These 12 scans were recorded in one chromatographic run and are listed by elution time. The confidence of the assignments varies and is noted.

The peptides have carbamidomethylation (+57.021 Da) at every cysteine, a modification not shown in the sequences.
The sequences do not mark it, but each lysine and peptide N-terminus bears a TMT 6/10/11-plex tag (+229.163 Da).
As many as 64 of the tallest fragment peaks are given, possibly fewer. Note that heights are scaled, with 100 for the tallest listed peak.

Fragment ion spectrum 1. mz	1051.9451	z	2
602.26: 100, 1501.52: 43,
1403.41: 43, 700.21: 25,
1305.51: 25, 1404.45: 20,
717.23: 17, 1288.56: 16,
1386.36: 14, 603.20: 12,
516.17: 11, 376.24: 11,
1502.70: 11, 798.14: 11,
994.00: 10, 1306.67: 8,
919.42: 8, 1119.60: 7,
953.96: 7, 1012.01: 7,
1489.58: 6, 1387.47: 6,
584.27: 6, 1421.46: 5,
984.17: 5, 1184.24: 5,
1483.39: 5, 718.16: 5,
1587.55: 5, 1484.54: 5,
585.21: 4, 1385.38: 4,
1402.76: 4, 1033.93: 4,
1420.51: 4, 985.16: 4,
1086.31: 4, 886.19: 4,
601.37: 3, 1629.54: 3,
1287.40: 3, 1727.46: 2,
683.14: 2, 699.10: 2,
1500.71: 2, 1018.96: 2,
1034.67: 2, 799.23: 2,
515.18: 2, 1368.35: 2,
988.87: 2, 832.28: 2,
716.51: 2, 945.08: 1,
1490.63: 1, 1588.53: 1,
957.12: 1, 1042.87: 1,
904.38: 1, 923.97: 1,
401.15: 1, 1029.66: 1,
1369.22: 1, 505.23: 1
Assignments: 376.24: y1, 505.23: y2, 516.17: b3, 584.27: y3-H2O, 602.26: y3, 603.20: y3 isotope, 700.21: b5-H3PO4, 717.23: y4, 718.16: y4 isotope, 798.14: b5, 799.23: b5 isotope, 886.19: b7-H3PO4, 919.42: y6, 984.17: b7, 985.16: b7 isotope, 1086.31: b9-H3PO4, 1119.60: y8, 1184.24: b9, 1287.40: y10-H2O, 1288.56: b11-H3PO4 or y10-NH3, 1305.51: y10, 1306.67: y10 isotope, 1386.36: b11, 1387.47: b11 isotope, 1403.41: b12-H3PO4, 1404.45: b12-H3PO4 isotope, 1420.51: y11, 1483.39: b12-H2O, 1489.58: y12-H3PO4, 1490.63: y12-H3PO4 isotope, 1501.52: b12, 1502.70: b12 isotope, 1587.55: y12, 1588.53: y12 isotope, 1629.54: b14-H3PO4, 1727.46: b14
Peptide matches:
1) GNDS[+79.9663]DGEAESDDPEK - 99%
Modified residues: phosphorylation on S4; Source protein: Vacuolar protein sorting-associated protein 4B (Vps4b, P46467)

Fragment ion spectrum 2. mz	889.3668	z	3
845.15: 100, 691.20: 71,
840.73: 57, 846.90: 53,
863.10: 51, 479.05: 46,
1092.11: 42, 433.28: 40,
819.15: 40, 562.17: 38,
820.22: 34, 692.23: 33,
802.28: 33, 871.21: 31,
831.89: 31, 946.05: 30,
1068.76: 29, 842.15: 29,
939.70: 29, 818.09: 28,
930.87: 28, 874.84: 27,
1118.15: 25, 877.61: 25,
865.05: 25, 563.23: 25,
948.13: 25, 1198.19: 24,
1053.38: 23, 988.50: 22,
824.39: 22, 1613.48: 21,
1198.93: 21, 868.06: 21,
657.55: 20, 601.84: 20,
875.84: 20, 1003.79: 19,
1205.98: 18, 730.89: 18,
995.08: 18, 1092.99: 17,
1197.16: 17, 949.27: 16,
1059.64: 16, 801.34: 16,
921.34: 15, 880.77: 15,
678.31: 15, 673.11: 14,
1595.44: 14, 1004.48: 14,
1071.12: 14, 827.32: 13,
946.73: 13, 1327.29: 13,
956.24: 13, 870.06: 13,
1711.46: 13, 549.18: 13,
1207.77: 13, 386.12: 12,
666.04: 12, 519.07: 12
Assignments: 386.12: b2-H3PO4, 433.28: y2, 479.05: y6^2, 549.18: b3-H3PO4, 562.17: y3, 601.84: y8^2, 666.04: y9^2, 678.31: b4-H3PO4, 691.20: y4, 692.23: y4 isotope, 730.89: y10^2, 801.34: y5-H2O, 802.28: y5-NH3, 819.15: y5, 846.90: b12-H2O^2, 946.05: y14^2, 948.13: b6, 949.27: b6 isotope, 956.24: y6, 988.50: b14^2, 1003.79: b15-H3PO4^2, 1068.76: b16-H3PO4^2, 1092.11: y16^2, 1595.44: b11
Peptide matches:
1) SS[+79.9663]YEGDEEEEMDHQEEGK - 70%
2) S[+79.9663]SYEGDEEEEMDHQEEGK - 30%
Source protein: Ubiquitin carboxyl-terminal hydrolase 4 (Usp4, P35123)

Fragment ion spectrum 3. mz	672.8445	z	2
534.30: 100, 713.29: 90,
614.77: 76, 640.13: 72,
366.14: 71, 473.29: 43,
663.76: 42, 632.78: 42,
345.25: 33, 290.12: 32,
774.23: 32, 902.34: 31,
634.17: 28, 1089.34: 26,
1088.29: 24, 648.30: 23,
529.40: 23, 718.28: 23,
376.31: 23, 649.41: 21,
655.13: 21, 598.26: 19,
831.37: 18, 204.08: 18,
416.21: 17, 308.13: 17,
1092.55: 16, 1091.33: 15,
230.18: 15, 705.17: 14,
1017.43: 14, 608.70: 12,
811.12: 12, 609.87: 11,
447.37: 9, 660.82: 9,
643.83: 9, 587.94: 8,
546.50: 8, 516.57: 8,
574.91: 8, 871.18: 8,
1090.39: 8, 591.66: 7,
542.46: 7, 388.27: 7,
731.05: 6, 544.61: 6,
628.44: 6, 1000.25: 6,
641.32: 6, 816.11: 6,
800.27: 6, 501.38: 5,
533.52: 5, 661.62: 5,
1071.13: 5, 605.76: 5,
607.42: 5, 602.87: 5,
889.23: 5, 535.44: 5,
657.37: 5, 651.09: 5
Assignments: 345.25: b1, 376.31: y1, 388.27: a2, 416.21: b2, 447.37: y2, 501.38: a3, 529.40: b3, 534.30: y3, 535.44: y3 isotope, 649.41: y4, 663.76: prec-H2O^2, 713.29: b5-H3PO4, 718.28: y5-H3PO4, 831.37: y6-H3PO4
Peptide matches:
1) DALS[+79.9663]DSAK - 98%
Modified residues: phosphorylation on S4; Source protein: Golgb1 protein (Golgb1, B2RWW2)

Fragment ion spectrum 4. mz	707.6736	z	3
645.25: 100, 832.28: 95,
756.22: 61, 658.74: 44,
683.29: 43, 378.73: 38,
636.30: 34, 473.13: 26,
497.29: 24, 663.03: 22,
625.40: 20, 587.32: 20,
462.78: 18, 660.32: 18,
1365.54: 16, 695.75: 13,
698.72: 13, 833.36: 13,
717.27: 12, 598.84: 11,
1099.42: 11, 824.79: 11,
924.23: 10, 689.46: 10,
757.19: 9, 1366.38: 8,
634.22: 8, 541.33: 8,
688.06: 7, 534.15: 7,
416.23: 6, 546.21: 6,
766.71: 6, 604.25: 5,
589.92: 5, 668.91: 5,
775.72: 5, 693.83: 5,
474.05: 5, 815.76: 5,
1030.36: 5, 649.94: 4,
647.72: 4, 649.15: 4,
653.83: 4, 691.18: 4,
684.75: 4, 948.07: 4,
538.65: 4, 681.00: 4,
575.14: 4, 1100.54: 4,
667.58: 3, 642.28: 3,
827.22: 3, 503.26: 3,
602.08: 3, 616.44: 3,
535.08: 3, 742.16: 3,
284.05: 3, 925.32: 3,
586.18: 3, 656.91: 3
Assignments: 378.73: y8^2, 416.23: y4, 462.78: y10^2, 473.13: y5, 474.05: y5 isotope, 497.29: y11-H3PO4^2, 503.26: b3, 546.21: y11^2, 586.18: b4-H2O, 598.84: b10-H3PO4^2, 602.08: y6, 604.25: b4, 634.22: b11-H3PO4^2, 636.30: y13-H2O^2, 645.25: y13^2, 647.72: b10^2, 653.83: y14-H3PO4^2, 683.29: b11^2, 717.27: b5, 756.22: y8, 757.19: y8 isotope, 775.72: b14-H3PO4^2, 815.76: b14-H2O^2, 824.79: b14^2, 827.22: y9, 832.28: b6, 833.36: b6 isotope, 924.23: y10, 925.32: y10 isotope, 1030.36: b8, 1099.42: b9-H3PO4, 1100.54: b9-H3PO4 isotope, 1365.54: b11, 1366.38: b11 isotope
Peptide matches:
1) TTATLDPTS[+79.9663]PAPGEGPSGR - 98%
Modified residues: phosphorylation on S9; Source protein: TCF3 fusion partner homolog (Tfpt, Q3U1J1)

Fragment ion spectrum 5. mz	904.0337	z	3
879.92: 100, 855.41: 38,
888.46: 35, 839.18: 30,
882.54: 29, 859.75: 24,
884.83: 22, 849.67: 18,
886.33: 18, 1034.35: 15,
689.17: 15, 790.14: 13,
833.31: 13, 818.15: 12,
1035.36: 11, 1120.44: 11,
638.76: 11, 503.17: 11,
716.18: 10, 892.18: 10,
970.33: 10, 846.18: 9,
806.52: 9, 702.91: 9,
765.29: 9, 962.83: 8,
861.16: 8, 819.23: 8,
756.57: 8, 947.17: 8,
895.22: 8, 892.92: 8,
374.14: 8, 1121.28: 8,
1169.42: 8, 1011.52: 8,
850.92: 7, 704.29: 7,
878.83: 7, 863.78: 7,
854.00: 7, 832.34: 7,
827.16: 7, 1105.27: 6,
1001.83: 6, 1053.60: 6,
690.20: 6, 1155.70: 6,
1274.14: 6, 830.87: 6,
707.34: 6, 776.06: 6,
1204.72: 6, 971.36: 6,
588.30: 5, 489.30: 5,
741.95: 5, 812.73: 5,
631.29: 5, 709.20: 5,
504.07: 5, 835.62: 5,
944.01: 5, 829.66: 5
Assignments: 374.14: y3, 503.17: y4, 588.30: b3, 689.17: y5, 690.20: y5 isotope, 716.18: b13-H3PO4^2, 765.29: b13^2, 790.14: b5, 818.15: y6, 819.23: y6 isotope, 829.66: b14-H2O^2, 833.31: b15-H3PO4^2, 839.18: b14^2, 882.54: b15^2, 947.17: y7, 1034.35: y8, 1035.36: y8 isotope
Peptide matches:
1) ETQDSGS[+79.9663]GNDDGGFSEEWEAQR - 45%
2) ETQDS[+79.9663]GSGNDDGGFSEEWEAQR - 40%
3) another sequence or form - 15%
Source protein: Presenilin-1 (Psen1, P49769)

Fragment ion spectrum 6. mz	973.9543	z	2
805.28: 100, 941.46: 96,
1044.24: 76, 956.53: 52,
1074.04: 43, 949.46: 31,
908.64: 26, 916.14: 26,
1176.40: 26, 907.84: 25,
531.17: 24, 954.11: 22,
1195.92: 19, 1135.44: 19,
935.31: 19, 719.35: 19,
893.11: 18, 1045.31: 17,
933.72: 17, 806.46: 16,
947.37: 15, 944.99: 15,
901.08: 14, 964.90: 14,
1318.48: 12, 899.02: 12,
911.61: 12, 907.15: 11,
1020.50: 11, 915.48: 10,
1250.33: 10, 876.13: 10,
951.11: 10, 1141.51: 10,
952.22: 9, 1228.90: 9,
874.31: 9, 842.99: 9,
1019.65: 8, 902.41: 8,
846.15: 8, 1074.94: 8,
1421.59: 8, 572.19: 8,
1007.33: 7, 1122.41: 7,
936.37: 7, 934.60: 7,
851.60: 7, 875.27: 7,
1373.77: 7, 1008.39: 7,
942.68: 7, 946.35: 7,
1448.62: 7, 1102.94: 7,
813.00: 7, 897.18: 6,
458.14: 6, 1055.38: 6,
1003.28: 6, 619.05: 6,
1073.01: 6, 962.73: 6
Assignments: 531.17: b3, 805.28: y7, 806.46: y7 isotope, 874.31: y8-H3PO4, 964.90: prec-H2O^2, 1044.24: b8-H3PO4, 1045.31: b8-H3PO4 isotope, 1141.51: b9-H3PO4, 1318.48: b10-H2O or y12-H3PO4, 1448.62: b12-H3PO4
Peptide matches:
1) DADVSEES[+79.9663]PPPLPER - 55%
2) DADVS[+79.9663]EESPPPLPER - 35%
Source protein: Tyrosine-protein phosphatase non-receptor type 12 (Ptpn12, P35831)

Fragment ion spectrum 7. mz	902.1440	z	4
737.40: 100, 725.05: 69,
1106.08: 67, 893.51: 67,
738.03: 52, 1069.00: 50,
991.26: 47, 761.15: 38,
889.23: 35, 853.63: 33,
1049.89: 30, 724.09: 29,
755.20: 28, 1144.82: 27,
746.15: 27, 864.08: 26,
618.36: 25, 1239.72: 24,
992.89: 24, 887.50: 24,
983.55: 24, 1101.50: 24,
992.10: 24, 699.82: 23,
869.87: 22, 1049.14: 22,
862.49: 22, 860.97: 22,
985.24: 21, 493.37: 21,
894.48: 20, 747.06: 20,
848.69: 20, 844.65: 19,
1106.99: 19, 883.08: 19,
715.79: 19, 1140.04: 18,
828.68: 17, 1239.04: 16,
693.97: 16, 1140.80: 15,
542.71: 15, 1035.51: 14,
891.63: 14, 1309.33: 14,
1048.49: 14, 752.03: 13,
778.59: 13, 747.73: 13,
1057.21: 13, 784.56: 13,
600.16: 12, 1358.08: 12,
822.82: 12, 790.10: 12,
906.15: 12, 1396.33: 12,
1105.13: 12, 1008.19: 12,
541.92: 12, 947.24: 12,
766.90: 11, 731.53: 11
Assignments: 493.37: b7-H3PO4^2, 541.92: b8-H3PO4^2, 618.36: y5, 893.51: y7, 894.48: y7 isotope, 906.15: b14^2, 1049.14: b17^2
Peptide matches:
1) CDGS[+79.9663]PRTPPST[+79.9663]PPATANLSADDDFQNTDLR - 35%
2) CDGS[+79.9663]PRTPPS[+79.9663]TPPATANLSADDDFQNTDLR - 15%
3) CDGSPRT[+79.9663]PPST[+79.9663]PPATANLSADDDFQNTDLR - 15%
4) CDGSPRT[+79.9663]PPS[+79.9663]TPPATANLSADDDFQNTDLR - 5%
5) another sequence or form - 30%

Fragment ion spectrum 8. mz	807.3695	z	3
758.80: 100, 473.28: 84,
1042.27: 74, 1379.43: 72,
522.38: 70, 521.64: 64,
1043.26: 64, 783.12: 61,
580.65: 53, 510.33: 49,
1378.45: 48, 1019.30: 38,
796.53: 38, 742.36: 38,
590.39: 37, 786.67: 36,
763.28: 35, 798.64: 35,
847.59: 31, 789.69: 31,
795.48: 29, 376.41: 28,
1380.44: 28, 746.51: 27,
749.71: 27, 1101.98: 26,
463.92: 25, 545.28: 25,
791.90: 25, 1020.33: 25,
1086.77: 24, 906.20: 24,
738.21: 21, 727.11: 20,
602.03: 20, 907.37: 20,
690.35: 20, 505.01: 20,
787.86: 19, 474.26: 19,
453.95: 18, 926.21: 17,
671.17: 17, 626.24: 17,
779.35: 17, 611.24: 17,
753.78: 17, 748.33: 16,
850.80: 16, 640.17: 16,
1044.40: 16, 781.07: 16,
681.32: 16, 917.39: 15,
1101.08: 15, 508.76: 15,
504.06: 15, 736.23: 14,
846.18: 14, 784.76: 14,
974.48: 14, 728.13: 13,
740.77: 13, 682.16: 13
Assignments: 473.28: y2, 474.26: y2 isotope, 505.01: b2, 521.64: y7^2, 590.39: a3 or b7^2, 640.17: y3, 727.11: y4, 738.21: b10^2, 847.59: b12^2, 906.20: b5, 974.48: b14^2, 1019.30: b6, 1020.33: b6 isotope, 1042.27: y7, 1378.45: b9
Peptide matches:
1) DCLCQLCAQPMSSS[+79.9663]PK - 90%
2) DCLCQLCAQPMSS[+79.9663]SPK - 5%
Modified residues: phosphorylation on S14

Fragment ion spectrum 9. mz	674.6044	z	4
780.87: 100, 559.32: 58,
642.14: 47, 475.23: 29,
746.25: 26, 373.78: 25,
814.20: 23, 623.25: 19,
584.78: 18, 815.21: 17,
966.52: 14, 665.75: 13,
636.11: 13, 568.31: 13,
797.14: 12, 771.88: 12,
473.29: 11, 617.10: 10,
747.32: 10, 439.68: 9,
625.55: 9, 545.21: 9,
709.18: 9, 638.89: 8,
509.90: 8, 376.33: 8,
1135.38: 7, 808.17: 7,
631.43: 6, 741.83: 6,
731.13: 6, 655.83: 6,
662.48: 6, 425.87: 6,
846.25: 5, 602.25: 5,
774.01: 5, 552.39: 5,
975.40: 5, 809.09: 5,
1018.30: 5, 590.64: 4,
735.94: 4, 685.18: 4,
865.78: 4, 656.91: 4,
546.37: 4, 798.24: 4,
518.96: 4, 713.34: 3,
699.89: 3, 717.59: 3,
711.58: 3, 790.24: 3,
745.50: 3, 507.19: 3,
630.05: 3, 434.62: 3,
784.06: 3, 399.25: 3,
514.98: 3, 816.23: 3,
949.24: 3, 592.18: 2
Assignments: 373.78: y5^2, 376.33: y1, 631.43: y4-H2O, 746.25: y5, 747.32: y5 isotope, 771.88: y14-H2O^2, 780.87: y14^2
Peptide matches:
1) TVGT[+79.9663]PIASVPGSTNTGTVPGSEK - 80%
2) T[+79.9663]VGTPIASVPGSTNTGTVPGSEK - 5%
Source protein: 26S proteasome non-ATPase regulatory subunit 1 (Psmd1, Q3TXS7)

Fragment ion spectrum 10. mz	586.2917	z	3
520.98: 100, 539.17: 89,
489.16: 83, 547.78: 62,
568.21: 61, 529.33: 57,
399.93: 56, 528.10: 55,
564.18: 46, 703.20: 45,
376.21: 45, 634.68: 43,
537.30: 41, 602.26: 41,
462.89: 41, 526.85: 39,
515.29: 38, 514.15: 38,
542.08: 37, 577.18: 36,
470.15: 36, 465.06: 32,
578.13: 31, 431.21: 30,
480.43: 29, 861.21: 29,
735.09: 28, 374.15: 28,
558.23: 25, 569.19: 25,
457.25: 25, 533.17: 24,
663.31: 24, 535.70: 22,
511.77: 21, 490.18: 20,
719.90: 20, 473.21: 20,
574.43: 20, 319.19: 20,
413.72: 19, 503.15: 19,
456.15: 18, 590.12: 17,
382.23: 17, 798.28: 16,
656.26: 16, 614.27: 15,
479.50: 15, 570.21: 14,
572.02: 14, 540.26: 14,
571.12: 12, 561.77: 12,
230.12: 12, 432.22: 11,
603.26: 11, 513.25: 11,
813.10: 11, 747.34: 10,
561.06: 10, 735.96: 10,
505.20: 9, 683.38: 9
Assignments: 319.19: y3, 382.23: b2-H2O, 399.93: y8^2, 431.21: b7-H3PO4^2, 489.16: y5, 490.18: y5 isotope, 511.77: y10^2, 539.17: a3, 602.26: y6, 603.26: y6 isotope, 614.27: b11-H3PO4^2, 634.68: b10^2, 663.31: b11^2, 719.90: b12^2, 735.09: b5, 735.96: b5 isotope, 798.28: y8
Peptide matches:
1) LGS[+79.9663]PAGS[+79.9663]PVLGISGR - 99%
Modified residues: phosphorylation on S3 and phosphorylation on S7; Source protein: Diacylglycerol kinase theta (Dgkq, Q6P5E8)

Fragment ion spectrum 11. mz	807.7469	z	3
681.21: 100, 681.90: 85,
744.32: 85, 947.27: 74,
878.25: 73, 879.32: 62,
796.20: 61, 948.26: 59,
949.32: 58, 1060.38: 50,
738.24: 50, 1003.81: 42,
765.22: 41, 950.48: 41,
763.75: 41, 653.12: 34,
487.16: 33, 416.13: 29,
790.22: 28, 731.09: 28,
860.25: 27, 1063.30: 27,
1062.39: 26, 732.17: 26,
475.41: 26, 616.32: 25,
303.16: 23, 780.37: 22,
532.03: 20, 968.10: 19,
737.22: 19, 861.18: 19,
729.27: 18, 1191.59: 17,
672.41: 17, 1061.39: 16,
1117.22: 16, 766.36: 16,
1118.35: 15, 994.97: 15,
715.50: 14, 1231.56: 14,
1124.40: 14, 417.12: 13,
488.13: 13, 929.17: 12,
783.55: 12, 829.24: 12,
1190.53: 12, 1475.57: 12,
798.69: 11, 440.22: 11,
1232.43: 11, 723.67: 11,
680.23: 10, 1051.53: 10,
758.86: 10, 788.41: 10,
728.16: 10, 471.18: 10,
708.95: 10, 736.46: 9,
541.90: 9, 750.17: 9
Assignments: 303.16: y2 or a1, 416.13: y3, 471.18: b3-H3PO4, 487.16: y4, 488.13: y4 isotope, 616.32: y11^2 or y5, 653.12: b10^2, 672.41: b11-H2O^2, 680.23: y12^2, 681.21: b11^2, 731.09: y6, 737.22: a5 or y13^2, 738.24: b12^2, 765.22: b5, 766.36: b5 isotope, 780.37: b6-H3PO4, 829.24: y15^2, 860.25: y7, 861.18: y7 isotope, 878.25: b6 or y16^2, 947.27: y8, 968.10: b16^2, 1003.81: b17^2, 1060.38: y9, 1061.39: y9 isotope, 1062.39: b8, 1124.40: b19^2, 1190.53: b9, 1231.56: y11, 1232.43: y11 isotope
Peptide matches:
1) TAS[+79.9663]PVIALQNGLSEDEALQR - 95%
2) T[+79.9663]ASPVIALQNGLSEDEALQR - 5%
Modified residues: phosphorylation on S3; Source protein: AN1-type zinc finger protein 2B (Zfand2b, Q91X58)

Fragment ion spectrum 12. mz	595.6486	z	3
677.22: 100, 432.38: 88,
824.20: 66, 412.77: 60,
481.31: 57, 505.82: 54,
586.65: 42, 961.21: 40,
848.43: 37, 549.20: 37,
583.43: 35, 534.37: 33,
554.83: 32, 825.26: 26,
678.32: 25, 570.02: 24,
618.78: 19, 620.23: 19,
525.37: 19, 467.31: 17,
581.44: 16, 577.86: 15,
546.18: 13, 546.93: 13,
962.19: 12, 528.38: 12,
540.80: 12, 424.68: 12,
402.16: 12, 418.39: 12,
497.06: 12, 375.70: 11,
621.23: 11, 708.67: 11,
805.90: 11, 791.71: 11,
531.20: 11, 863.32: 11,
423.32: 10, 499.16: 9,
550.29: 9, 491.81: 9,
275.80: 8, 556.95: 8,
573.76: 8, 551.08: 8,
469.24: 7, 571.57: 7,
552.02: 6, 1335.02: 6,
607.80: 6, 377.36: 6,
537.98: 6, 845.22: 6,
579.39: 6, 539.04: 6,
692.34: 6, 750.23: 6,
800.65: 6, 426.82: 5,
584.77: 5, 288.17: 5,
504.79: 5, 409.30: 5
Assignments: 288.17: y2, 402.16: y3, 412.77: y7^2, 424.68: b6^2, 432.38: b7-H3PO4^2, 469.24: y8^2, 481.31: b7^2, 499.16: b3-H3PO4, 505.82: b8-H3PO4^2, 531.20: y4-H2O, 534.37: b9-H3PO4^2, 549.20: y4, 550.29: y4 isotope, 554.83: b8^2, 570.02: b10-H3PO4^2, 583.43: b9^2, 618.78: b10^2, 620.23: y5, 677.22: y6, 692.34: b11^2, 750.23: b6-H3PO4, 805.90: b13^2, 824.20: y7, 825.26: y7 isotope, 848.43: b6, 863.32: b7-H3PO4, 961.21: b7, 962.19: b7 isotope
Peptide matches:
1) LSS[+79.9663]PPGLFGAFNIR - 80%
2) LS[+79.9663]SPPGLFGAFNIR - 15%
Source protein: Regulation of nuclear pre-mRNA domain-containing protein 2 (Rprd2, Q6NXI6)

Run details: Taxonomy: Mus musculus. The study asks which genetic factors drive protein phosphorylation across genetically diverse mice. Heart, kidney and liver from one male and one female mouse of each of 58 Collaborative Cross strains were profiled for proteins, phosphopeptides and transcripts. Phosphorylation QTL were mapped and mediation analysis identified kinases and other regulators. Each run is a TMT multiplex of many mice. Urea lysis, reduction/alkylation, Lys-C/trypsin digestion, TMT16plex (heart, kidney) or TMT11plex (liver) labelling with pooled reference channel, Fe-NTA phosphopeptide enrichment; nanoLC on Orbitrap Eclipse/Lumos, SPS-MS3, FAIMS. Proteolytic enzyme: trypsin. How were the ions fragmented? By CID. Fragments were measured at unit resolution, so match them within 0.5 m/z.